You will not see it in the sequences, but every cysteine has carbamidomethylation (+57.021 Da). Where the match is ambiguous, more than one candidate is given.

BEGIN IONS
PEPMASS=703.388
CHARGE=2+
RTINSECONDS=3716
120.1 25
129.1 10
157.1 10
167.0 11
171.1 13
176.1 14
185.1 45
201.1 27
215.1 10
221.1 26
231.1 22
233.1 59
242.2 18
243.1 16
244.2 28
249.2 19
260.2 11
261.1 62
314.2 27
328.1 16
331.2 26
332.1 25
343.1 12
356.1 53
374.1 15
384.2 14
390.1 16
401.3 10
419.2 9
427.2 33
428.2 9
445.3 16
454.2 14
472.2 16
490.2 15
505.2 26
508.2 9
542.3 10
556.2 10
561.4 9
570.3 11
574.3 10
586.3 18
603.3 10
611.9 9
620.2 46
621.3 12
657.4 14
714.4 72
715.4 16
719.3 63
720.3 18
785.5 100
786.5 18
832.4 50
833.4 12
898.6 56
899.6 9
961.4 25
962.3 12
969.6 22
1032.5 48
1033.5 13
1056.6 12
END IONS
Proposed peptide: FTTSAIAGAALASPK
Confidence in the match: confident
Alternatives: -
Modifications: none | Formula: C63H104N16O20 | Intensity explained: 37% | Bonds covered: 10 of 14 | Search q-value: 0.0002 | Protein: DUF4126 family protein (N4G62_07625, A0ABU5LPN7) | Precursor neutral mass: 1404.761 Da | Order not fixed by the main ion series: F1-T2, A10-A12, P14-K15
Fragment annotation: y1-H2O at 129.1 | a2 at 221.1 | b2-H2O at 231.1 | y2 at 244.2 | b2 at 249.2 | y3-NH3 at 314.2 | y3 at 331.2 | b4-H2O at 419.2 | b5-H2O at 490.2 | b5 at 508.2 | y6 at 586.3 | b6-H2O at 603.3 | b6 at 621.3 | y7 at 657.4 | y8 at 714.4 | y8 isotope at 715.4 | y9 at 785.5 | y9 isotope at 786.5 | y10 at 898.6 | y10 isotope at 899.6 | y11 at 969.6 | y12 at 1056.6

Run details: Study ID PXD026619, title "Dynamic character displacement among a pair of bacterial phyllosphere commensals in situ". The study covers Rhizobium sp. Leaf68 and Sphingomonas sp. Leaf257. The proteins underwent trypsin digestion. Acquisition details: instrument Orbitrap Fusion, fragmentation HCD. Low-resolution MS/MS; allow 0.5 m/z on fragment masses.